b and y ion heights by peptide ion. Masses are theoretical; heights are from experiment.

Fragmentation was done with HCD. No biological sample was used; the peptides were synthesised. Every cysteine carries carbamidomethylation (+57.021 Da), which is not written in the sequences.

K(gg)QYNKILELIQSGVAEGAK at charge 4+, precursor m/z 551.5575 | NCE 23
147.113 2 "y1"; 238.129 3 "y5++"; 275.171 4 "y3"; 287.663 3 "y6++"; 316.174 2 "y7++"
359.690 8 "y8++"; 371.204 3 "b2"; 404.214 5 "y4"; 415.571 1 "b9+++"; 423.719 13 "y9++"
445.248 2 "b6++"; 453.266 7 "b10+++"; 475.251 33 "y5"; 495.952 9 "b11+++"; 501.790 6 "b7++"
524.963 9 "b12+++"; 566.311 28 "b8++"; 574.320 14 "y6"; 622.854 100 "b9++"; 631.341 35 "y7"
679.396 50 "b10++"; 714.409 3 "y14++"; 718.373 59 "y8"; 743.425 15 "b11++"; 776.405 4 "b5"
786.941 3 "b12++"; 815.452 9 "b13++"; 846.432 16 "y9"; 864.986 3 "b14++"; 889.489 2 "b6"

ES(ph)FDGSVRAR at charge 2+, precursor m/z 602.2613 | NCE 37
175.119 13 "y1"; 246.156 7 "y2"; 294.682 2 "y5++"; 323.193 100 "y6++"; 380.707 5 "y7++"
402.257 1 "y3"; 454.241 7 "y8++"; 501.326 1 "y4"; 645.379 4 "y6"; 760.406 4 "y7"

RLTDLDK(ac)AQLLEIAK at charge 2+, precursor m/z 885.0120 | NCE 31
147.113 27 "y1"; 218.150 51 "y2"; 331.234 30 "y3"; 442.745 21 "b7++"; 460.277 21 "y4"
478.264 36 "b8++"; 486.267 35 "b4"; 542.293 70 "b9++"; 573.361 14 "y5"; 598.835 100 "b10++"
599.351 27 "b5"; 655.377 28 "b11++"; 686.445 9 "y6"; 714.378 52 "b6"; 719.899 24 "b12++"
776.441 2 "b13++"; 814.503 5 "y7"; 884.484 42 "b7"; 955.521 32 "b8"; 1055.646 17 "y9"
1083.579 73 "b9"; 1170.673 2 "y10"; 1196.663 56 "b10"; 1283.757 13 "y11"; 1309.747 27 "b11"
1438.790 82 "b12"; 1551.874 29 "b13"; 1622.911 19 "b14"

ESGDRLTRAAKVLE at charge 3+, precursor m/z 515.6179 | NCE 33
148.060 66 "y1"; 217.082 1 "b2"; 261.145 40 "y2"; 444.269 2 "y8++"; 458.236 6 "b8++"
500.811 2 "y9++"; 529.273 6 "b10++"; 578.862 10 "y10++"; 593.320 100 "b11++"; 630.382 1 "y6"
636.375 2 "y11++"; 642.855 76 "b12++"; 664.886 4 "y12++"; 699.397 38 "b13++"; 708.402 11 "y13++"

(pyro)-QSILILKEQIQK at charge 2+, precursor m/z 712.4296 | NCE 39
147.113 24 "y1"; 199.071 3 "b2"; 275.171 23 "y2"; 312.155 40 "b3"; 387.229 3 "y6++"
388.255 21 "y3"; 425.239 100 "b4"; 443.771 5 "y7++"; 516.314 16 "y4"; 538.324 26 "b5"
556.856 2 "y9++"; 645.357 22 "y5"; 651.408 5 "b6"; 773.452 26 "y6"; 886.536 32 "y7"
908.545 7 "b8"; 999.620 13 "y8"; 1036.604 6 "b9"; 1112.704 3 "y9"

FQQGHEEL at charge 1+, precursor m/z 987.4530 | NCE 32
132.102 6 "y1"; 276.134 31 "b2"; 404.193 13 "b3"; 461.214 4 "b4"; 527.246 72 "y4"
584.267 49 "y5"; 598.273 75 "b5"; 712.326 28 "y6"; 727.316 100 "b6"; 856.358 71 "b7"

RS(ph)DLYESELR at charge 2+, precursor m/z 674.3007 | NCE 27
175.119 87 "y1"; 288.203 68 "y2"; 324.107 52 "b2"; 439.134 59 "b3"; 504.278 56 "y4"
552.218 30 "b4"; 633.320 25 "y5"; 715.281 19 "b5"; 796.384 47 "y6"; 844.324 39 "b6"
909.468 100 "y7"; 1024.495 68 "y8"; 1060.398 26 "b8"; 1173.482 32 "b9"; 1191.493 15 "y9"

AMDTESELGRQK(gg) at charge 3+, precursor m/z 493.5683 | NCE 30
203.085 28 "b2"; 261.156 17 "y1"; 273.161 3 "y3++"; 318.112 11 "b3"; 358.214 9 "y5++"
389.214 6 "y2"; 530.773 6 "y8++"; 545.315 20 "y3"; 581.297 7 "y9++"; 602.337 100 "y4"
638.810 20 "y10++"; 704.330 6 "y11++"; 715.421 60 "y5"; 844.464 28 "y6"; 931.496 58 "y7"
1060.538 13 "y8"

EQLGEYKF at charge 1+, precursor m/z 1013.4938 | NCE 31
258.108 100 "b2"; 294.181 89 "y2"; 371.193 37 "b3"; 428.214 23 "b4"; 457.245 72 "y3"
557.257 49 "b5"; 586.287 16 "y4"; 643.309 49 "y5"; 720.320 19 "b6"; 756.393 47 "y6"

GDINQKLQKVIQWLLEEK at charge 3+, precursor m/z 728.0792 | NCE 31
147.113 16 "y1"; 173.056 10 "b2"; 276.155 22 "y2"; 286.140 23 "b3"; 405.198 19 "y3"
518.282 27 "y4"; 562.825 46 "b10++"; 619.367 31 "b11++"; 631.366 31 "y5"; 643.379 38 "y10++"
656.336 18 "b6"; 683.396 12 "b12++"; 707.409 19 "y11++"; 763.951 36 "y12++"; 769.420 20 "b7"
776.436 12 "b13++"; 817.445 71 "y6"; 832.978 12 "b14++"; 897.479 25 "b8"; 945.504 100 "y7"
949.049 40 "y15++"; 1005.591 10 "y16++"; 1058.588 65 "y8"; 1124.642 21 "b10"; 1157.656 21 "y9"

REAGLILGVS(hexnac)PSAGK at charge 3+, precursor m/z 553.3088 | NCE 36
147.113 24 "y1"; 204.134 54 "y2"; 275.171 44 "y3"; 362.203 14 "y4"; 377.235 5 "b7++"
405.745 14 "b8++"; 414.210 7 "b4"; 455.279 4 "b9++"; 459.256 100 "y5"; 527.294 53 "b5"
640.378 90 "b6"; 753.462 30 "b7"; 810.483 45 "b8"; 909.552 45 "b9"